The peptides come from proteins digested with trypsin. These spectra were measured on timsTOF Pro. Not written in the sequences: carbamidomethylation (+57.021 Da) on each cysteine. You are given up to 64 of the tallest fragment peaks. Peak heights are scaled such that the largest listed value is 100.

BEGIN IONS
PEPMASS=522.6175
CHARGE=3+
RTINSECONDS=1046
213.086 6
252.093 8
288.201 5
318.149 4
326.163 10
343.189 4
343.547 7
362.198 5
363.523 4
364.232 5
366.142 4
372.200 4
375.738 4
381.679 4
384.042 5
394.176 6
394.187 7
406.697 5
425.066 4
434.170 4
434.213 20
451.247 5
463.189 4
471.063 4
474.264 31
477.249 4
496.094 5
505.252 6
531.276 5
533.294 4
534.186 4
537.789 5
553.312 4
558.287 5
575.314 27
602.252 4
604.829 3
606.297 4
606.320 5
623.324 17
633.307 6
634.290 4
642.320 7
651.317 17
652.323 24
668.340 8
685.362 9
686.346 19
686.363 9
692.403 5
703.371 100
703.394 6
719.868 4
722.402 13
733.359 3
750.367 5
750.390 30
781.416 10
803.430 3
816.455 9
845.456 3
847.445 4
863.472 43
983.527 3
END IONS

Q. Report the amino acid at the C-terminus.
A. R, arginine.

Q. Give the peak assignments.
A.
m/z 288.201: y2 +LR
m/z 474.264: y4 +GE
m/z 575.314: y5 +T
m/z 703.371: y6 +Q
m/z 816.455: y7 +L
m/z 451.247: b4
m/z 651.317: b6 +AE
m/z 326.163: b6(2+)
m/z 750.390: b7 +V
m/z 863.472: b8 +L
m/z 558.287: y5-NH3
m/z 685.362: y6-H2O
m/z 686.346: y6-NH3
m/z 343.189: y6-H2O(2+)
m/z 434.213: b4-NH3
m/z 505.252: b5-NH3
m/z 633.307: b6-H2O
m/z 634.290: b6-NH3
m/z 733.359: b7-NH3
m/z 845.456: b8-H2O
m/z 537.789: b10-H2O(2+)
m/z 623.324: a6

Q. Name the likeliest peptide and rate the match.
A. KANHAEVLQTGELR 99%

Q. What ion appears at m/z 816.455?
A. Peak at m/z 816.455, assigned y7: the last 7 residues (LQTGELR), charge 1+.

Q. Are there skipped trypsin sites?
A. After K1; 1 in total.

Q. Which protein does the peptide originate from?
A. Purine nucleoside phosphorylase (A0A8C2BVT2, Cyprinus carpio), residues 258 to 271; it is shared, with other genes numbering 3.